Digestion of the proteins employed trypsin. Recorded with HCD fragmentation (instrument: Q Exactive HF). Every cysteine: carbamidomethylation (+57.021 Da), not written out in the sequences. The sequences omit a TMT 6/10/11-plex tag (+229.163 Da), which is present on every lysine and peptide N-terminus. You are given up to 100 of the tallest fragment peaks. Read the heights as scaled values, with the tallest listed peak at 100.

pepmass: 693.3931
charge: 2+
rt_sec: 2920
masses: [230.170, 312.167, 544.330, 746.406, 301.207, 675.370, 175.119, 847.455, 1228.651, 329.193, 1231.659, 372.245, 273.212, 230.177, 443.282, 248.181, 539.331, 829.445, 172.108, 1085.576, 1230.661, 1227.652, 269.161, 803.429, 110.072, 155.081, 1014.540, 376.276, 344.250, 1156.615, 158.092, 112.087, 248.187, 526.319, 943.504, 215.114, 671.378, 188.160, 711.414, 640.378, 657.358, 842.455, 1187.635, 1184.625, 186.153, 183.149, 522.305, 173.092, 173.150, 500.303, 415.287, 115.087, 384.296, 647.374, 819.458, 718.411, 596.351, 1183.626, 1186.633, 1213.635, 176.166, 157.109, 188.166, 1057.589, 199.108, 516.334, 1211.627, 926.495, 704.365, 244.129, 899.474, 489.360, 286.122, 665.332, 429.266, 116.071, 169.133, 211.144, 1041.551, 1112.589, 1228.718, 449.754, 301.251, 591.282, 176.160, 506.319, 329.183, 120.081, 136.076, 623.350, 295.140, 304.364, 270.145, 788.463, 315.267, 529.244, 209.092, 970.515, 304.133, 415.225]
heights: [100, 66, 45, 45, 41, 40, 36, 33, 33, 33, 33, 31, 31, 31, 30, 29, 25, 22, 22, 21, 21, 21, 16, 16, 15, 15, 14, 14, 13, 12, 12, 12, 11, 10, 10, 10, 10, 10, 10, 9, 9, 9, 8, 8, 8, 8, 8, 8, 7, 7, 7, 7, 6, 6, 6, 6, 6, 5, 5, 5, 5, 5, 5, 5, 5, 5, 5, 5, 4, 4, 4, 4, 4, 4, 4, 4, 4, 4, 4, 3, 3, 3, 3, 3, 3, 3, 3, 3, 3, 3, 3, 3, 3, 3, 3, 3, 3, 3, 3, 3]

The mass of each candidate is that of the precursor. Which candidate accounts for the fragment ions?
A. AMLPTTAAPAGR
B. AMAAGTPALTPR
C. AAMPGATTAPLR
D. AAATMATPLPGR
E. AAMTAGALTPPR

D, i.e. AAATMATPLPGR. Matched ions (b and y): 3 for A, 4 for B, 7 for C, 17 for D and 8 for E.

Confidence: secure
Labelled peaks: 175.12 = y1; 329.19 = y3; 539.33 = y5; 640.38 = y6; 711.41 = y7; 842.46 = y8; 943.50 = y9; 1014.54 = y10; 1085.58 = y11; 301.21 = b1; 372.25 = b2; 443.28 = b3; 544.33 = b4; 675.37 = b5; 746.41 = b6; 847.46 = b7; 1057.59 = b9; 157.11 = y1-H2O; 158.09 = y1-NH3; 215.11 = y2-NH3; 312.17 = y3-NH3; 522.31 = y5-NH3; 623.35 = y6-NH3; 526.32 = b4-H2O; 657.36 = b5-H2O; 829.45 = b7-H2O; 926.50 = b8-H2O; 273.21 = a1; 344.25 = a2; 415.29 = a3; 516.33 = a4; 647.37 = a5; 718.41 = a6; 819.46 = a7; 155.08 = int(PG); 173.09 = int(AT); 183.15 = int(PL-CO); 199.11 = int(TP); 211.14 = int(PL); 244.13 = int(AAT); 270.15 = int(ATP); 286.12 = int(ATM-H2O); 304.13 = int(ATM); 112.09 = R-NH3 immonium; 230.17 = intact tag